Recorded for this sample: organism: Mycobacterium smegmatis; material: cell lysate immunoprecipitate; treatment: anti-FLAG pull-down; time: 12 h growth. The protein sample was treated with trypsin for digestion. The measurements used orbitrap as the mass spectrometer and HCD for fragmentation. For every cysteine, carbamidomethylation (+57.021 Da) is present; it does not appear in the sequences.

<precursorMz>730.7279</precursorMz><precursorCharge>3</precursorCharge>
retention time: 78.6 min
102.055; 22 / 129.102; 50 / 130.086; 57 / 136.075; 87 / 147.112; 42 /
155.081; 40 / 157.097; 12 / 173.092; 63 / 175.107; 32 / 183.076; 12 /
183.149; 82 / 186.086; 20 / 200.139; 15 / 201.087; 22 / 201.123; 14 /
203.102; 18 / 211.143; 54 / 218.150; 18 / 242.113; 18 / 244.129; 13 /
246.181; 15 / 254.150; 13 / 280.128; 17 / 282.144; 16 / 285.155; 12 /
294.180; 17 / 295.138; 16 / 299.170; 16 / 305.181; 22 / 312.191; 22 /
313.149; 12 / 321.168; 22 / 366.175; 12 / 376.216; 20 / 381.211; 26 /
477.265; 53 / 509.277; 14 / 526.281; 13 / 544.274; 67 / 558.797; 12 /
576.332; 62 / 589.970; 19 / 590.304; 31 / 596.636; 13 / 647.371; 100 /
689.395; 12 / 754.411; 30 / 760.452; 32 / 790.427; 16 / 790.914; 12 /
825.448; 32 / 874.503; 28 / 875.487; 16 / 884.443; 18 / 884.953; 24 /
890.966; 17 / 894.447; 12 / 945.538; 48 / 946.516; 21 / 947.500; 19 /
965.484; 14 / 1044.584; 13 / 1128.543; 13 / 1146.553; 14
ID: EAPLTVDKEYVANLAVTASAK
Confidence in the match: 0.99
Modified residues: none; Calculated monoisotopic mass: 2189.1580 Da; Mass error: +1.8 ppm; Neutral mass: 2189.162 Da
Assignments:
ion	m/z
a1	102.055
y1-H2O	129.102
y1-NH3	130.086
Y immonium	136.075
y1	147.112
a2	173.092
b2-H2O	183.076
internal PL-CO	183.149
internal AN	186.086
y2-H2O	200.139
b2	201.087
y2-NH3	201.123
internal PL	211.143
y2	218.150
internal DK	244.129
b3-H2O	280.128
internal VAN	285.155
internal PLT-H2O	294.180
internal ANL	299.170
y3	305.181
internal PLT	312.191
y4	376.216
y5	477.265
y6	576.332
y7	647.371
y8	760.452
y15²⁺	790.427
y9	874.503
y10	945.538
b9-H2O	965.484
y11	1044.584
b10-H2O	1128.543
b10	1146.553